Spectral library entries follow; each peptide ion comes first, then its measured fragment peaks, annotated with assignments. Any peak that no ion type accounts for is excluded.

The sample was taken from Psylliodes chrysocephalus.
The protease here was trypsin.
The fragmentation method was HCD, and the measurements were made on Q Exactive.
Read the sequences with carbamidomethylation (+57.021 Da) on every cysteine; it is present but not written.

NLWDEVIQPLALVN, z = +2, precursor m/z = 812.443
	133.0609	69% = y1
	159.0916	63% = W immonium
	183.1492	38% = int. PL-CO
	185.1281	19% = int. LA
	185.1651	30% = int. VI-CO
	200.1395	81% = a2
	211.1443	33% = int. PL
	213.1600	36% = int. VI
	215.1025	17% = y2-NH3
	228.1346	62% = b2
	232.1291	75% = y2
	282.1812	100% = int. PLA
	344.1462	13% = int. DEV
	395.2654	50% = int. PLAL
	414.2137	45% = b3
	431.1563	17% = int. WDE
	494.3358	36% = int. PLALV
	529.2404	17% = b4
	530.2269	16% = int. WDEV
	626.3883	52% = y6
	658.2845	38% = b5
	729.3599	14% = a6
	740.3304	16% = b6-NH3
	757.3497	61% = b6
	853.4124	15% = b7-NH3
	870.4355	39% = b7
	981.4709	17% = b8-NH3
	998.4971	53% = b8
	1279.6675	18% = b11
Est. probability: 0.99